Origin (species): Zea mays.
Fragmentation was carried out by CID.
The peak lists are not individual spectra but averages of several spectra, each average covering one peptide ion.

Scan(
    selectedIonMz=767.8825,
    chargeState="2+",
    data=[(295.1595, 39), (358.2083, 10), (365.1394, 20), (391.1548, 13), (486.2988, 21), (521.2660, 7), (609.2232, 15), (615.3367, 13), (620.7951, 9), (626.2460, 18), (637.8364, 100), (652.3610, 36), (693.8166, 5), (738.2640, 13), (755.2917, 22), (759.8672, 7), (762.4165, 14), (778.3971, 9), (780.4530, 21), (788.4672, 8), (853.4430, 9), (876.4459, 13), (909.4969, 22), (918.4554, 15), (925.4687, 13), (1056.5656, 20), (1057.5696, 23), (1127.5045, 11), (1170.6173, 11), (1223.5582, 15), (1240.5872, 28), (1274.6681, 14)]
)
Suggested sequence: SNYNFEKPFLYL
ID confidence: almost certain
Modified residues: none | Chemical formula: C75H103N15O20 | Theoretical neutral mass: 1533.7504 Da | Matched intensity: 64%
Annotated peaks: y2 at 295.1595; y5 at 652.3610; b10 at 1240.5872; y8 13C at 1057.5696; y7 at 909.4969; b6 at 755.2917; y6 at 780.4530; internal KPFL at 486.2988; y8 at 1056.5656; b3 at 365.1394; b5 at 626.2460; b5-NH3 at 609.2232; b10-NH3 at 1223.5582; b6-NH3 at 738.2640; internal NFE at 391.1548; b9 at 1127.5045; y9 at 1170.6173; internal PFL at 358.2083; b10 2+ at 620.7951; internal PFLY at 521.2660; b11-NH3 2+ at 693.8166